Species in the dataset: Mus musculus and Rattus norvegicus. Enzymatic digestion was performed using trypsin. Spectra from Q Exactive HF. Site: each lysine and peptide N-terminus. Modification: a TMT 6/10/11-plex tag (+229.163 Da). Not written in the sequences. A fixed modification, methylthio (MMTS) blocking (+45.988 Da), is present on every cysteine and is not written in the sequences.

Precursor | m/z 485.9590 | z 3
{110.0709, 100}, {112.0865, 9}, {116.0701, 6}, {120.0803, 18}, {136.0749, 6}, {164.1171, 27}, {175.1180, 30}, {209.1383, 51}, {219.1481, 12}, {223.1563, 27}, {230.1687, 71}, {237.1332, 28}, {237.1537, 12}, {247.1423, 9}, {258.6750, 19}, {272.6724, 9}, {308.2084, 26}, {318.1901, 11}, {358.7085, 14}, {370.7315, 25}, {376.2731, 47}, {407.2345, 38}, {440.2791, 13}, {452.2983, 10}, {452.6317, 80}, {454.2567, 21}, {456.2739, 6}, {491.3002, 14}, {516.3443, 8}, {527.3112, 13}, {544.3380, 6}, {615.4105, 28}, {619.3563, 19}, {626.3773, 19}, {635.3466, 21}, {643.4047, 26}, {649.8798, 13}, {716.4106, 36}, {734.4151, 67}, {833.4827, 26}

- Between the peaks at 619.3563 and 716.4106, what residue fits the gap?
  The separation is 97.0543, consistent with proline (P) at residue mass 97.0528.

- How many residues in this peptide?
  A total of 10 residues.

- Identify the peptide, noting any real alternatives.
  1) RSAVPPGADK (99%)

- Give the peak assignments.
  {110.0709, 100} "none", {112.0865, 9} "Imm-R-NH3", {116.0701, 6} "none", {120.0803, 18} "none", {136.0749, 6} "none", {164.1171, 27} "none", {175.1180, 30} "none", {209.1383, 51} "none", {219.1481, 12} "none", {223.1563, 27} "none", {230.1687, 71} "whole tag", {237.1332, 28} "none", {237.1537, 12} "b2^2+", {247.1423, 9} "none", {258.6750, 19} "none", {272.6724, 9} "b3^2+", {308.2084, 26} "none", {318.1901, 11} "none", {358.7085, 14} "y5^2+", {370.7315, 25} "b5^2+", {376.2731, 47} "y1", {407.2345, 38} "y6^2+", {440.2791, 13} "none", {452.2983, 10} "none", {452.6317, 80} "none", {454.2567, 21} "none", {456.2739, 6} "b2-NH3", {491.3002, 14} "y2", {516.3443, 8} "a3", {527.3112, 13} "b3-NH3", {544.3380, 6} "b3", {615.4105, 28} "a4", {619.3563, 19} "y4", {626.3773, 19} "b4-NH3", {635.3466, 21} "none", {643.4047, 26} "b4", {649.8798, 13} "none", {716.4106, 36} "y5", {734.4151, 67} "none", {833.4827, 26} "none"

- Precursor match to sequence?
  Error in ppm: -4.1 (calculated m/z 485.9610).

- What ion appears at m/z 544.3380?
  The ion at m/z 544.3380 is b3, corresponding to the first 3 residues (RSA), charge 1+.

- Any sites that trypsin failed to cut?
  Missed cleavages: 1; C-terminal to R1.

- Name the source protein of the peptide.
  Small ribosomal subunit protein eS10 (Rps10, P63325, Mus musculus), residues 129 to 138 (shared; other genes: 2).